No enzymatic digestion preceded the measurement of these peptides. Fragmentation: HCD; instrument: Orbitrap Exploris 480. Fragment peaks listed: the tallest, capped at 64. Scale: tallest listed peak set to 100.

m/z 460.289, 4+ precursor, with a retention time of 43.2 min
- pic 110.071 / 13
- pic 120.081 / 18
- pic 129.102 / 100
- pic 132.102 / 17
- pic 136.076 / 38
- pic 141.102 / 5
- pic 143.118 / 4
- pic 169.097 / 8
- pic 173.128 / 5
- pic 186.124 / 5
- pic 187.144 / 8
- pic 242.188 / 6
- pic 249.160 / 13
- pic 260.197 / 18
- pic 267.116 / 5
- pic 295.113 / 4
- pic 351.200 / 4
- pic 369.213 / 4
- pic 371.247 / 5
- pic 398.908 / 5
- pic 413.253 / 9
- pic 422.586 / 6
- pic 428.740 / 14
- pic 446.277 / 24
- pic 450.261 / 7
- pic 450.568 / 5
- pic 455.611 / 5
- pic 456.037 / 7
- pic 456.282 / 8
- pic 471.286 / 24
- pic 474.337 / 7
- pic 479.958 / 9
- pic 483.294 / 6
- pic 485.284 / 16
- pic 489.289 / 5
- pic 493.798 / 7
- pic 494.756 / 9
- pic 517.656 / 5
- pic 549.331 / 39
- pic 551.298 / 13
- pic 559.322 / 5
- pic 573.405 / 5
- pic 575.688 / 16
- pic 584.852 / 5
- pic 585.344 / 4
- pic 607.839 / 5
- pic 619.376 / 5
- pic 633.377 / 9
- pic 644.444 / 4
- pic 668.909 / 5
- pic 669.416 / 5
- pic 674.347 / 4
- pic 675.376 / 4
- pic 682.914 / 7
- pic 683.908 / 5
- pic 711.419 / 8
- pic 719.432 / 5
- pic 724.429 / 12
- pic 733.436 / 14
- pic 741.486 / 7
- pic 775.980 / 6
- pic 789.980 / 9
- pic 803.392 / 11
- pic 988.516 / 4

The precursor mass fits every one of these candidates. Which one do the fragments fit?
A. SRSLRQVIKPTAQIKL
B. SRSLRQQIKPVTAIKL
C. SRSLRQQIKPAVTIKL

SRSLRQQIKPAVTIKL (C). Matched b and y ions per candidate: 7 for A, 13 for B and 19 for C.

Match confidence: 0.99
Fragment matches: 132.10 is y1 +L; 260.20 is y2 +K; 187.14 is y3++ +I; 474.34 is y4 +T; 573.41 is y5 +V; 644.44 is y6 +A; 741.49 is y7 +P; 371.25 is y7++; 428.74 is b7++; 485.28 is b8++ +I; 549.33 is b9++ +K; 398.91 is b10+++ +P; 633.38 is b11++ +A; 422.59 is b11+++; 682.91 is b12++ +V; 455.61 is b12+++; 733.44 is b13++ +T; 489.29 is b13+++; 789.98 is b14++ +I; 242.19 is y2-H2O; 724.43 is b13-H2O++; 456.04 is prec-NH3++++; 369.21 is internal-PAVT